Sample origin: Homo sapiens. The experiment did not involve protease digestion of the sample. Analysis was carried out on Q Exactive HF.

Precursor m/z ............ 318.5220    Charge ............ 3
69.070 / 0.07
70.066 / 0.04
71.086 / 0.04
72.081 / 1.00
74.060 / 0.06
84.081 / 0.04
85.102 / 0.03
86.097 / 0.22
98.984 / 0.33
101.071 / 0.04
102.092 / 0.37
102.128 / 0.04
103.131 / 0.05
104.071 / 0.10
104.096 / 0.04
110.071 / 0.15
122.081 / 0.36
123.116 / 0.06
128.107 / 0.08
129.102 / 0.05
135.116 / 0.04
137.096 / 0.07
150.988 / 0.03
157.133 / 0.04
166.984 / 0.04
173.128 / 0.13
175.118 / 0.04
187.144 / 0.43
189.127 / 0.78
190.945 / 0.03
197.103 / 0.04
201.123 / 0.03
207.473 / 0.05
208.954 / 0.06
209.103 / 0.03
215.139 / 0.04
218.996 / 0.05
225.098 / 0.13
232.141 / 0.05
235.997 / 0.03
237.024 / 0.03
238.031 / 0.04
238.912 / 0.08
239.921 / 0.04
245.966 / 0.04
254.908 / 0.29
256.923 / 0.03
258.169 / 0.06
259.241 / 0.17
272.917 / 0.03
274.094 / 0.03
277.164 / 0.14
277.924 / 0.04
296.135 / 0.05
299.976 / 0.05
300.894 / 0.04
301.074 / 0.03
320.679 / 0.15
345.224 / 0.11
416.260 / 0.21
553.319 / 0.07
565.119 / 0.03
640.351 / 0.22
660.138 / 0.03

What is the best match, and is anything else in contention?
VTISHAIGR (prob. 99%)

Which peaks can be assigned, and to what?
72.081 = imm(V) | 74.060 = imm(T) | 86.097 = imm(L/I) | 110.071 = imm(H) | 173.128 = a2 | 175.118 = y1 | 201.123 = b2 | 232.141 = y2 | 277.164 = y5²⁺ | 296.135 = int. SHA | 320.679 = y6²⁺ | 345.224 = y3 | 416.260 = y4 | 553.319 = y5 | 640.351 = y6

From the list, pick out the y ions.
y1, y2, y3, y4, y5 and y6.

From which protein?
RNA pseudouridylate synthase domain-containing protein 1 (RPUSD1, Q9UJJ7), residues 112 to 120.

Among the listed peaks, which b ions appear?
b2.